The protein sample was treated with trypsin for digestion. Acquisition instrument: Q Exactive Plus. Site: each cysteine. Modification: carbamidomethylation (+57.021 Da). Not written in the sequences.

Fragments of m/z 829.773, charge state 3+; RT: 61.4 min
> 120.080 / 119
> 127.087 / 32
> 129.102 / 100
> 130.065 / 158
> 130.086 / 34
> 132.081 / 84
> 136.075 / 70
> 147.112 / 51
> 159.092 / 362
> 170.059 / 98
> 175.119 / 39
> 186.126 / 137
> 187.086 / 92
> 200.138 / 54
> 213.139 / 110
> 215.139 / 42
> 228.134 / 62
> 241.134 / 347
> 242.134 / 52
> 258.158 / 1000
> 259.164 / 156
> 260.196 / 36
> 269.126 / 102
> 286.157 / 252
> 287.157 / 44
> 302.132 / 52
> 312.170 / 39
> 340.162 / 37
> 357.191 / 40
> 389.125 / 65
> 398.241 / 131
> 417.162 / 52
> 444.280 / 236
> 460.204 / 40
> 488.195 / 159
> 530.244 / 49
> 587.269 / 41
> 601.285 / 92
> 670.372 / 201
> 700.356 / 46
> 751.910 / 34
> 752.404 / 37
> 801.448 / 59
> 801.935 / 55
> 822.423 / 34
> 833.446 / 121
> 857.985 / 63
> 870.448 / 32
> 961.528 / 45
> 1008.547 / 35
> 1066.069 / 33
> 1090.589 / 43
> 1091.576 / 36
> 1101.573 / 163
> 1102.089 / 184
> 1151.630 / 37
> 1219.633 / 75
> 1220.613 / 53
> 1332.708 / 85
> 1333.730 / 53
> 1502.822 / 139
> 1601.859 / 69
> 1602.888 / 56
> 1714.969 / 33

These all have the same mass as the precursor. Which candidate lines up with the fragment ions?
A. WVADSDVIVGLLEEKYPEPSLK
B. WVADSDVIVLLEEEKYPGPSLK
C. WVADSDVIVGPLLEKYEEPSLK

Option A. Matched b and y ions stand at 20 for A, 14 for B and 14 for C.

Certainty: 0.99
Ions assigned:
y1 +K: 147.112
y2 +L: 260.196
y4 +PS: 444.280
y6 +PE: 670.372
y7 +Y: 833.446
y8 +K: 961.528
y9 +E: 1090.589
y10 +E: 1219.633
y11 +L: 1332.708
y13 +GL: 1502.822
y13++: 751.910
y14 +V: 1601.859
y14++: 801.448
y15 +I: 1714.969
y15++: 857.985
y18++ +SDV: 1008.547
y19++ +D: 1066.069
y20++ +A: 1101.573
b2 +WV: 286.157
b3 +A: 357.191
y1-H2O: 129.102
y1-NH3: 130.086
a2: 258.158
int. DSDV: 417.162
imm. Y: 136.075
imm. W: 159.092